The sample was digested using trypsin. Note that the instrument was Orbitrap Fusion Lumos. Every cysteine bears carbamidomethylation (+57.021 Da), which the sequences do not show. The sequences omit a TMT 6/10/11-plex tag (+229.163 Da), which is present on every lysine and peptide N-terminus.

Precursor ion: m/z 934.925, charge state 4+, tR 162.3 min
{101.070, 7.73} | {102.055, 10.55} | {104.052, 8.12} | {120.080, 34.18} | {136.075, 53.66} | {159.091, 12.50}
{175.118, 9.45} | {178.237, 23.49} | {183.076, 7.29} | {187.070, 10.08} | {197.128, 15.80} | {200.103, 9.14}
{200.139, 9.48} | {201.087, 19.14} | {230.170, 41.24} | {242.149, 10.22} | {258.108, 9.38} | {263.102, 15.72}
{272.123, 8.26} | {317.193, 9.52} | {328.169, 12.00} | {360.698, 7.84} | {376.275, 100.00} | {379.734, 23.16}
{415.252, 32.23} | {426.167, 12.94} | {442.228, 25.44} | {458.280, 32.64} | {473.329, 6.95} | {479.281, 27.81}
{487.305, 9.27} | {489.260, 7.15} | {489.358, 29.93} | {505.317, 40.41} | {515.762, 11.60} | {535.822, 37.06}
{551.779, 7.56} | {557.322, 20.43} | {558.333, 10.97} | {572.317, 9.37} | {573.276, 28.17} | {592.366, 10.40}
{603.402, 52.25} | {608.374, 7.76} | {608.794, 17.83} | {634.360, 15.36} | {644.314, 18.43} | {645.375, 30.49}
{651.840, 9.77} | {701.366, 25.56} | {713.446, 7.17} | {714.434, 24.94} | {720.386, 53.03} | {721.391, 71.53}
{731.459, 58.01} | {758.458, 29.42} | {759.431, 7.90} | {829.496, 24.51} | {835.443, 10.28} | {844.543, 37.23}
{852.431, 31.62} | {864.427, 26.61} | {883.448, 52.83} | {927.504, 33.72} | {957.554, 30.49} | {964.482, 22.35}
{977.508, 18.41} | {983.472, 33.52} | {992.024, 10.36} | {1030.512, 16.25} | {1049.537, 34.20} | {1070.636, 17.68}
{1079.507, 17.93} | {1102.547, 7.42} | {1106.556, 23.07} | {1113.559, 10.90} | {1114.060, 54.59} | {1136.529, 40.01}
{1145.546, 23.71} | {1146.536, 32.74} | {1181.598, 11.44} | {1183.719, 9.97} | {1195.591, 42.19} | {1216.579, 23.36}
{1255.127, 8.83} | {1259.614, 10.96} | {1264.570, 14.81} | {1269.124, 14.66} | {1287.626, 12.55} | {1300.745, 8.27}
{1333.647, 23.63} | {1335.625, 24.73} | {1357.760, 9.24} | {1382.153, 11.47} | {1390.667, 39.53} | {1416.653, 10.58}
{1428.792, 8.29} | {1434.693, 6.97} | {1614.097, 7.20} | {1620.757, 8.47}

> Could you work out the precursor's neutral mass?
Take the m/z, subtract 1.00728, multiply what remains by 4, and you get 3735.671 Da.

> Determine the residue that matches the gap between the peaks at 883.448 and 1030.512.
For a gap of 147.064, the match is phenylalanine (F), with residue mass 147.068.

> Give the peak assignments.
376.275 (y(1) +K), 505.317 (y(2) +E), 634.360 (y(3) +E), 721.391 (y(4) +S), 852.431 (y(5) +M), 983.472 (y(6) +M), 1146.536 (y(7) +Y), 1259.614 (y(8) +L), 557.322 (b(3) +AQQ), 720.386 (b(4) +Y), 883.448 (b(5) +Y), 1030.512 (b(6) +F), 1145.546 (b(7) +D), 1216.579 (b(8) +A), 1287.626 (b(9) +A), 1416.653 (b(10) +E), 487.305 (y(2)-H2O), 258.108 (internal-DAA), 272.123 (internal-AAE), 426.167 (internal-YFD), 101.070 (Q immonium), 102.055 (E immonium), 104.052 (M immonium), 120.080 (F immonium), 136.075 (Y immonium), 159.091 (W immonium), 230.170 (tag ion)

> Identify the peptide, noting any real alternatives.
AQQYYFDAAEAEAWMSEQELYMMSEEK, 99%

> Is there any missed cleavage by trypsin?
No.

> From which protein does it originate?
Spectrin beta chain (SPTBN1, A0ABI7VQT8), residues 1596 to 1622.